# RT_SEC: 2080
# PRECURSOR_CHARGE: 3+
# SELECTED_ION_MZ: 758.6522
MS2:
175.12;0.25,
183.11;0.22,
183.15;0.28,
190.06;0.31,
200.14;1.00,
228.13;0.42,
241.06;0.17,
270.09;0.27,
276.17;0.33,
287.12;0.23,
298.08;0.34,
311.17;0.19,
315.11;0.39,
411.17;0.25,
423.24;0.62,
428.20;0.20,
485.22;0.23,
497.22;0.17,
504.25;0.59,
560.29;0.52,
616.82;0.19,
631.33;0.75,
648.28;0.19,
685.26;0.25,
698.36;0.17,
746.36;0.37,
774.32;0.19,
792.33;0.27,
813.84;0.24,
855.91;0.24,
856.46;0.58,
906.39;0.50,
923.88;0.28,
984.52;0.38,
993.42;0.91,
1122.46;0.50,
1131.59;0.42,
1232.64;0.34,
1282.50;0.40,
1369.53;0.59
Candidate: [+57.0215]-C[+57.0215]PIGYSGLSC[+57.0215]ESC[+57.0215]DAHFTR, medium, 75%; alternatively none of these, very low, 25%
Marked peaks: 175.12 = y1, 276.17 = y2, 423.24 = y3, 560.29 = y4, 631.33 = y5, 746.36 = y6, 906.39 = y7, 993.42 = y8, 497.22 = y8^2, 1122.46 = y9, 1282.50 = y10, 1369.53 = y11, 685.26 = y11^2, 813.84 = y14^2, 923.88 = y16^2, 315.11 = b2, 428.20 = b3, 485.22 = b4, 648.28 = b5, 792.33 = b7, 774.32 = b7-H2O, 190.06 = a1, 287.12 = a2

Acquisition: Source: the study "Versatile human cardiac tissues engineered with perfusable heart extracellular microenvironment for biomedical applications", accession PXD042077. Species: Sus scrofa domesticus. Recorded for this sample: material: decellularized heart extracellular matrix hydrogel. Digestion was done with trypsin. The spectra come from Q Exactive HF, and fragmentation was by HCD.